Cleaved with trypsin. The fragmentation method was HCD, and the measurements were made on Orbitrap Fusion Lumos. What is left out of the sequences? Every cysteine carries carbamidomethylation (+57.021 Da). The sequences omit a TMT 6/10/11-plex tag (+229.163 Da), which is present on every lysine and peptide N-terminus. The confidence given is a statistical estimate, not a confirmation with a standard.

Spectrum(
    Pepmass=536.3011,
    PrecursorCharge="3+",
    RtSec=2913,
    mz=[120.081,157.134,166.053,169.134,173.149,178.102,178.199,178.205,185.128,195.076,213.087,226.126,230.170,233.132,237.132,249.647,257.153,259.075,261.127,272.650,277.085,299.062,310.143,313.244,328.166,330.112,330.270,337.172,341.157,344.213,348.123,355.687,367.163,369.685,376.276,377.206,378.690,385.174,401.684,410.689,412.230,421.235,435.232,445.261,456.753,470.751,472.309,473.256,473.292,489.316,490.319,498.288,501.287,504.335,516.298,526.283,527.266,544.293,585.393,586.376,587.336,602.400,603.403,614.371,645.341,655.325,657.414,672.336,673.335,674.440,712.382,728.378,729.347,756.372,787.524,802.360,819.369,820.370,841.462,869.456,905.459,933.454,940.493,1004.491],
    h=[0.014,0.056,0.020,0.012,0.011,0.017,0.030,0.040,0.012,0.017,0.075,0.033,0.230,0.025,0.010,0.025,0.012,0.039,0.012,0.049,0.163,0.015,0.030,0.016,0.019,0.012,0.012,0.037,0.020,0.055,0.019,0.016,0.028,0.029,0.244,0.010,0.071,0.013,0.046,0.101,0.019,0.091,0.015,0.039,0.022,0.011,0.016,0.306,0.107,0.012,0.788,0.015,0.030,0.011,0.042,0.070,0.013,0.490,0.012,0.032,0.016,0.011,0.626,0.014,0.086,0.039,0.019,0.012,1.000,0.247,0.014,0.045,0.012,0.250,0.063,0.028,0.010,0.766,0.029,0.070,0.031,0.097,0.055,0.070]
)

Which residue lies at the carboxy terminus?
K (lysine).

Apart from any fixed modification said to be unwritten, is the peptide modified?
Yes, the following: oxidation on M5.

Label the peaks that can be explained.
376.276 [y1 +K]; 490.319 [y2 +N]; 603.403 [y3 +I]; 674.440 [y4 +A]; 787.524 [y5 +L]; 344.213 [b1 +N]; 473.256 [b2 +E]; 544.293 [b3 +A]; 673.335 [b4 +E]; 820.370 [b5 +M(ox)]; 933.454 [b6 +L]; 1004.491 [b7 +A]; 472.309 [y2-H2O]; 473.292 [y2-NH3]; 585.393 [y3-H2O]; 586.376 [y3-NH3]; 657.414 [y4-NH3]; 526.283 [b3-H2O]; 527.266 [b3-NH3]; 655.325 [b4-H2O]; 756.372 [b5-CH4SO]; 802.360 [b5-H2O]; 869.456 [b6-CH4SO]; 940.493 [b7-CH4SO]; 445.261 [a2]; 516.298 [a3]; 645.341 [a4]; 905.459 [a6]; 157.134 [internal LA-CO]; 185.128 [internal LA]; 233.132 [internal M(ox)L-CO]; 259.075 [internal EM(ox)-H2O]; 261.127 [internal M(ox)L]; 277.085 [internal EM(ox)]; 330.112 [internal AEM(ox)-H2O]; 348.123 [internal AEM(ox)]; 230.170 [whole tag]

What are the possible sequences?
NEAEM(ox)LAINK
Match confidence: 99%
Other contenders: -

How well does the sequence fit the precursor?
By calculation the m/z is 536.3007, which means an error of +0.8 ppm.

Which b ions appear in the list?
b1, b2, b3, b4, b5, b6 and b7.

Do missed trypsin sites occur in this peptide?
No.

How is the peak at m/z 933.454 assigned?
The ion b6 accounts for m/z 933.454: the first 6 residues (NEAEML), charge 1+.